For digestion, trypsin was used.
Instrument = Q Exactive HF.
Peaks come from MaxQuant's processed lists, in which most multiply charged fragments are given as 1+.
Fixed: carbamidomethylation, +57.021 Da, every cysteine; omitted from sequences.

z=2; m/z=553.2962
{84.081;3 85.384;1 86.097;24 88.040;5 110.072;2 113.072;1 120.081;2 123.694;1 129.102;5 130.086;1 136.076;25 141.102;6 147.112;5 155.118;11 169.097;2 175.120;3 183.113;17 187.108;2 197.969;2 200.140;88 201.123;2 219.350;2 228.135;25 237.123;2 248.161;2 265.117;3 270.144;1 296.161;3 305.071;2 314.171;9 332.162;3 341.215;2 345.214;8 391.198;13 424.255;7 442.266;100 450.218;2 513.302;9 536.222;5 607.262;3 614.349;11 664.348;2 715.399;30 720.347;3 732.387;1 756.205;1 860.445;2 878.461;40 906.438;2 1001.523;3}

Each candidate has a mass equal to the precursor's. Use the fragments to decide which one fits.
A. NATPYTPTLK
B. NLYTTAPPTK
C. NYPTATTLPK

It is B, NLYTTAPPTK.

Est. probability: 0.99
Marked peaks:
y_1 147.112
y_2 248.161
y_3 345.214
y_4 442.266
y_5 513.302
y_6 614.349
y_7 715.399
y_8 878.461
b_2 228.135
b_3 391.198
y_1-H2O 129.102
y_1-NH3 130.086
y_4-H2O 424.255
y_8-H2O 860.445
a_2 200.140
int(AP-CO) 141.102
int(AP) 169.097
int(YT-CO) 237.123
int(YT) 265.117
int(TAP) 270.144
int(PPT) 296.161
imm. K-NH3 84.081
imm. L/I 86.097
imm. Y 136.076